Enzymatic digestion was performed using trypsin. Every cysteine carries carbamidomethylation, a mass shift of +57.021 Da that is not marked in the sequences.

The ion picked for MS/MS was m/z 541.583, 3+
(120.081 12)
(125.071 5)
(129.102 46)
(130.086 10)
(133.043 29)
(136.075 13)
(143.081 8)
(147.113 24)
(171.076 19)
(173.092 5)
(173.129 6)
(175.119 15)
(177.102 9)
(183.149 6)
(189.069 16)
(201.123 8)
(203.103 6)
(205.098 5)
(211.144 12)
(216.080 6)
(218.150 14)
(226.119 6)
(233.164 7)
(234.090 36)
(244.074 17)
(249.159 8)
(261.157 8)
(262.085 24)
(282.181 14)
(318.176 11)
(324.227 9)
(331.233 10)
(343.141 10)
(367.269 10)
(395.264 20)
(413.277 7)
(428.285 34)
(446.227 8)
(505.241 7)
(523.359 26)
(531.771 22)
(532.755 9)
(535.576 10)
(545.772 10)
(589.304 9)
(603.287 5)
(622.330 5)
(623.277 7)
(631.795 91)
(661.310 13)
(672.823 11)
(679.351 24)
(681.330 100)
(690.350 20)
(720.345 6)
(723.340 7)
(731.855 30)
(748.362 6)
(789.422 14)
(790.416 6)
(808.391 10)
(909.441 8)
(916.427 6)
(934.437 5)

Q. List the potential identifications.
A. CTVGDRWSSQQGNK, 99%

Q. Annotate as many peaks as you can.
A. y1-18 129.10, y1-17 130.09, a1 133.04, y1 147.11, internal-TV-28 173.13, internal-TV 201.12, a2 234.09, b2-18 244.07, y2 261.16, b2 262.09, y3 318.18, b3-18 343.14, p-18^3 535.58, y9^2 545.77, y10^2 603.29, y11-17^2 623.28, y11^2 631.80, y12-17^2 672.82, y12^2 681.33, y13-17^2 723.34, y13^2 731.86, y7 748.36, y8-18 916.43, y8 934.44

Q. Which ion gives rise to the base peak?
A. At m/z 681.330 the ion is y12^2, which denotes the last 12 residues (VGDRWSSQQGNK), charge 2+.

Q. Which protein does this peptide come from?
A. Intelectin-2 (ITLN2, Q8WWU7, Homo sapiens), residues 106 to 119.

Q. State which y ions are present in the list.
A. y1, y2, y3, y7, y8, y9, y10, y11, y12 and y13.

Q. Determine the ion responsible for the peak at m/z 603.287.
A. m/z 603.287, ion y10^2, the last 10 residues (DRWSSQQGNK), charge 2+.